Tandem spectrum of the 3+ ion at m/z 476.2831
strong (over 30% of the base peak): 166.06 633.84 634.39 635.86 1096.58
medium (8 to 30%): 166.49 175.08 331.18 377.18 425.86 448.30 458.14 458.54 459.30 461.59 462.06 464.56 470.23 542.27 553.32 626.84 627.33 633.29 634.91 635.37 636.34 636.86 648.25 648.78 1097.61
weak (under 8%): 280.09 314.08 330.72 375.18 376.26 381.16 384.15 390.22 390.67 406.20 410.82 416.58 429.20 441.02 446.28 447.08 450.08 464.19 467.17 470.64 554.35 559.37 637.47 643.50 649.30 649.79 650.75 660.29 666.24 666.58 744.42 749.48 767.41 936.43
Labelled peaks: y1+ at 175.08 | y2+ at 331.18 | y2++ at 166.06 | y3+ at 446.28 | y4+ at 559.37 | y4++ at 280.09 | y5+ at 660.29 | y5++ at 330.72 | y6++ at 381.16 | b1+ at 406.20 | b2+ at 553.32 | b3+ at 666.24 | b4+ at 767.41 | b7+ at 1096.58 | b8++ at 626.84 | y2-NH3+ at 314.08 | y4-NH3+ at 542.27 | b3-H2O+ at 648.25 | b4-H2O+ at 749.48 | b5-H2O++ at 425.86 | precursor-H2O+++ at 470.23 | b2+ iso1 at 554.35 | b7+ iso1 at 1097.61
First choice: [TMTpro]-TFLTTLDRR 99%
Theoretical neutral mass: 1425.8265 Da
Cleavages seen: 8 of 8
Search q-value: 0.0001

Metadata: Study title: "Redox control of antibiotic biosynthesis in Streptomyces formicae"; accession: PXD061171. The sample was prepared from Streptomyces formicae. Sample conditions: material: whole-cell biomass; medium: SFM agar; time: 5 days growth. The protein sample was treated with trypsin for digestion. Fragmentation by CID; spectra measured on Orbitrap Eclipse. Fragment tolerance: 0.5 m/z.